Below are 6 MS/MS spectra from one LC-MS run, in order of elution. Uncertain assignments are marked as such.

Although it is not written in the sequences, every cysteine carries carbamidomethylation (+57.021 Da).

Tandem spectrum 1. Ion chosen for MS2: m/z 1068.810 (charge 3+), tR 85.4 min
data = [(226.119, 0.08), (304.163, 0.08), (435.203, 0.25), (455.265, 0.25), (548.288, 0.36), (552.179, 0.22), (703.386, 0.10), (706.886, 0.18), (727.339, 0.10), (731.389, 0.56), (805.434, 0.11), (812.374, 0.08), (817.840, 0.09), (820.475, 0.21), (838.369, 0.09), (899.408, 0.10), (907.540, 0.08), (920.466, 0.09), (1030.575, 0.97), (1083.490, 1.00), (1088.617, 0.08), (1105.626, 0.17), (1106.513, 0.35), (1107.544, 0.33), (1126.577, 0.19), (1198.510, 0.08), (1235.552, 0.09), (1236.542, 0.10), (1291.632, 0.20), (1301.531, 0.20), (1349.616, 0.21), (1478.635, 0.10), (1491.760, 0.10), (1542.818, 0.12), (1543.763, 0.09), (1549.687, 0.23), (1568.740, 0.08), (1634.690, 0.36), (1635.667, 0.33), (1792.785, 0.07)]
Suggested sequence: (carb)-QLTPPEGSSKSEQDQAENEGEDSAVLMER (0.90)
Mods: carbamylation on the N-terminus
Calculated mass: 3203.4161 Da
Neutral mass: 3203.408 Da
Interpreted peaks: 304.163 -> y2 | 435.203 -> y3 | 548.288 -> y4 | 805.434 -> y7 | 920.466 -> y8 | 1106.513 -> y10 | 1235.552 -> y11 | 1349.616 -> y12 | 1478.635 -> y13 | 1549.687 -> y14 | 1792.785 -> y16

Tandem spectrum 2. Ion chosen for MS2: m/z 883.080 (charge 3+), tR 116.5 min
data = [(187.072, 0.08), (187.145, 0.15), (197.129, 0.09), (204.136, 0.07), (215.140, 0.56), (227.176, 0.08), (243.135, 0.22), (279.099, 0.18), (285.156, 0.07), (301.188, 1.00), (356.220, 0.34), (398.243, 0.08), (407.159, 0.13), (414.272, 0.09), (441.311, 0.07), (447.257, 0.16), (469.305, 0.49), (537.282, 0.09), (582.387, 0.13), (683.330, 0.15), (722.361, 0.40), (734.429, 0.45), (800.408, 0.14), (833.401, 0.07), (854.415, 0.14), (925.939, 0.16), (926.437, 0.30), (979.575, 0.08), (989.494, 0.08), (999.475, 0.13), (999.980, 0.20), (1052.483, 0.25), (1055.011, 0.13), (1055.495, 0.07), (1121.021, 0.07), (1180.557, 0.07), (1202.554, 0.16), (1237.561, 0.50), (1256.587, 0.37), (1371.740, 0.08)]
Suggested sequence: EIYDQFGEEGLKGGAGGTDGQGGTFR with an M+1 precursor (0.90)
Mods: none
Calculated mass: 2645.1994 Da
Source protein: DnaJ homolog subfamily B member 4 (DNAJB4, Q9UDY4)
Neutral mass: 2646.218 Da (M+1 peak)
Interpreted peaks: 215.140 -> a2 | 243.135 -> b2 | 407.159 -> int. YDQ | 537.282 -> y5 | 683.330 -> y15^2+ | 722.361 -> y7 | 925.939 -> y20^2+ | 926.437 -> y20^2+ 13C | 999.475 -> y21^2+ | 999.980 -> y21^2+ 13C | 1052.483 -> y11 | 1121.021 -> y23^2+ | 1180.557 -> y13 | 1202.554 -> y24^2+ | 1237.561 -> y14

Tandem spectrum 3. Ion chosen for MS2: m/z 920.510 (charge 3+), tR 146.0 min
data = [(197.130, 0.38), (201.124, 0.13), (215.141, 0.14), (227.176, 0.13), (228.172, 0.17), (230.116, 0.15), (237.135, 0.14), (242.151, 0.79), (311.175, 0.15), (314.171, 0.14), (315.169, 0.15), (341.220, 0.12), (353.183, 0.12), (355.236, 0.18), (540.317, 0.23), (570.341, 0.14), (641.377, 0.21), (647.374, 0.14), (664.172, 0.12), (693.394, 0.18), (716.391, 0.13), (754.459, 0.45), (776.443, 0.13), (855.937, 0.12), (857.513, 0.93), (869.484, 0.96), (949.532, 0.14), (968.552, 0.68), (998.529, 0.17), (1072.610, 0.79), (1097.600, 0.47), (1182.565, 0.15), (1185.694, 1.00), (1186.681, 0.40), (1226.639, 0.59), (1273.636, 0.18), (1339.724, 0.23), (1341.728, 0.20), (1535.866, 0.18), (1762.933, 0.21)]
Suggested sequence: VKEQLEAAKPEPVIEEVDLANLAPR with an M+1 precursor (0.90)
Mods: none
Calculated mass: 2757.4913 Da
Source protein: Coiled-coil domain-containing protein 12 (CCDC12, Q8WUD4)
Neutral mass: 2758.508 Da (M+1 peak)
Interpreted peaks: 228.172 -> b2 | 314.171 -> int. LEA | 570.341 -> y5 | 641.377 -> y6 | 754.459 -> y7 | 869.484 -> b8 | 968.552 -> y9 | 1097.600 -> y10 | 1226.639 -> y11 | 1339.724 -> y12 | 1535.866 -> y14

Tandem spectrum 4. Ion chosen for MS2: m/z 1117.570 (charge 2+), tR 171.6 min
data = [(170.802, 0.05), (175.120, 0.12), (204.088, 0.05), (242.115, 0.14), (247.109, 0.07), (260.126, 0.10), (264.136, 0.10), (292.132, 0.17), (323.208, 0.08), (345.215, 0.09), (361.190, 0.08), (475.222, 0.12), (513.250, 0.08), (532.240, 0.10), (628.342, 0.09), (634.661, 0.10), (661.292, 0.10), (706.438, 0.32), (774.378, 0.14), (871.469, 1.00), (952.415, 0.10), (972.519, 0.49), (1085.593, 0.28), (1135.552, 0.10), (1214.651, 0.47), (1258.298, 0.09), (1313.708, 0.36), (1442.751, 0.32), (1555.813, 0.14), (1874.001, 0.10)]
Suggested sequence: QYLSGELEVELTPQGTLAER with an M+1 precursor (0.60); alternatively Q(deam)YLSGELEVELTPQGTLAER (0.30)
Source protein: Succinyl-CoA:3-ketoacid coenzyme A transferase 1, mitochondrial (OXCT1, P55809)
Neutral mass: 2233.125 Da (M+1 peak)
Interpreted peaks under the best match: 175.120 -> y1 | 264.136 -> a2 | 292.132 -> b2 | 475.222 -> b4-17 | 532.240 -> b5-17 | 628.342 -> y6-18 | 661.292 -> b6-17 | 774.378 -> b7-17 | 871.469 -> y8 | 972.519 -> y9 | 1085.593 -> y10 | 1214.651 -> y11 | 1313.708 -> y12 | 1442.751 -> y13 | 1555.813 -> y14

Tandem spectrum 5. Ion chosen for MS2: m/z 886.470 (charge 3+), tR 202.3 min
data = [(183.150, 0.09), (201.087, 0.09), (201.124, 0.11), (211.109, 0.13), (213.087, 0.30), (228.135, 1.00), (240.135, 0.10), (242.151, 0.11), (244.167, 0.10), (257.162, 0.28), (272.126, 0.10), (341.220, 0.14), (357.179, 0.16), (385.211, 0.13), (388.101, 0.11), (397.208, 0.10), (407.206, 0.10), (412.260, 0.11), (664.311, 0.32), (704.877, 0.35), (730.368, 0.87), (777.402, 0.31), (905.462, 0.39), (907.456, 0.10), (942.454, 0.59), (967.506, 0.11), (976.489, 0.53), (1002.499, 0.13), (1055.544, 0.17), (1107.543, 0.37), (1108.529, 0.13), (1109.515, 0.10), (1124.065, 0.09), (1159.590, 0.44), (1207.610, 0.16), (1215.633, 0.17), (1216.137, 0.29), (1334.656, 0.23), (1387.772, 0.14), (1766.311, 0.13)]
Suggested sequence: VQIAEAINLQDKNLMAQLQETMR (0.90)
Mods: none
Calculated mass: 2656.3677 Da
Source protein: GTPase-activating protein and VPS9 domain-containing protein 1 (GAPVD1, Q14C86)
Neutral mass: 2656.388 Da
Interpreted peaks: 201.087 -> int. AE | 211.109 -> b2-17 | 228.135 -> b2 | 242.151 -> int. QI | 272.126 -> int. AEA | 341.220 -> b3 | 357.179 -> int. LQD | 385.211 -> int. IAEA | 407.206 -> y3 | 412.260 -> b4 | 664.311 -> y5 | 777.402 -> y6 | 905.462 -> y7 | 976.489 -> y8 | 1107.543 -> y9 | 1215.633 -> y21^2+ | 1216.137 -> y21^2+ 13C | 1334.656 -> y11

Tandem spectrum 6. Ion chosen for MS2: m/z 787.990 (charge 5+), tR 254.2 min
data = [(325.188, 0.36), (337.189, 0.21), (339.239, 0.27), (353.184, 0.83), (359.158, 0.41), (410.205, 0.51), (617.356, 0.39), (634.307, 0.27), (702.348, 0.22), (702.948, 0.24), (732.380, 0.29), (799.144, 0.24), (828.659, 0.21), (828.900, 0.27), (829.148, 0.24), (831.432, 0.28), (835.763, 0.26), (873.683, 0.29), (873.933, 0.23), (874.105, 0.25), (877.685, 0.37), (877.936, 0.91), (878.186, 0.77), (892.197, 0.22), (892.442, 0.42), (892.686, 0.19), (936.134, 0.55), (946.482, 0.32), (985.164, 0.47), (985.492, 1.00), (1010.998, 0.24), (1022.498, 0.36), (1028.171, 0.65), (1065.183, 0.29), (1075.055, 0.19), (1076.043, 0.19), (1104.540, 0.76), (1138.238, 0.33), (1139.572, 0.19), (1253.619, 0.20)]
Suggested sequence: EQLGPVTQEFWDNLEKETEGLRQEMSKDLEEVK with an M+1 precursor (0.80); alternatively EQLGPVTQEFWDN(deam)LEKETEGLRQEMSKDLEEVK (0.10)
Source protein: Apolipoprotein A-I (APOA1, P02647)
Neutral mass: 3934.914 Da (M+1 peak)
Interpreted peaks under the best match: 353.184 -> b3-18 | 359.158 -> int. TQE | 410.205 -> b4-18 | 617.356 -> y5 | 702.348 -> int. PVTQEF | 732.380 -> y6 | 831.432 -> y14^2+ | 835.763 -> y21^3+ | 874.105 -> y22^3+ | 936.134 -> y23^3+ | 946.482 -> y16^2+ | 985.164 -> y24^3+ | 985.492 -> y24^3+ 13C | 1010.998 -> y17^2+ | 1022.498 -> b17^2+ | 1028.171 -> y25^3+ | 1075.055 -> y18^2+ | 1104.540 -> y27^3+ | 1139.572 -> y19^2+

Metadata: Sample: Homo sapiens. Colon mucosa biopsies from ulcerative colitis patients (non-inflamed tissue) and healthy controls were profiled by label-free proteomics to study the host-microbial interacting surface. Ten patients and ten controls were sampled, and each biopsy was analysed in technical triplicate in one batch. Sample conditions: material: colon mucosa biopsy (sigmoid); clinical group: ulcerative colitis (non-inflamed tissue); method: nanoLC C18, Q Exactive Plus, positive DDA, label-free. Proteolysis was carried out with trypsin. Spectra were acquired by HCD fragmentation.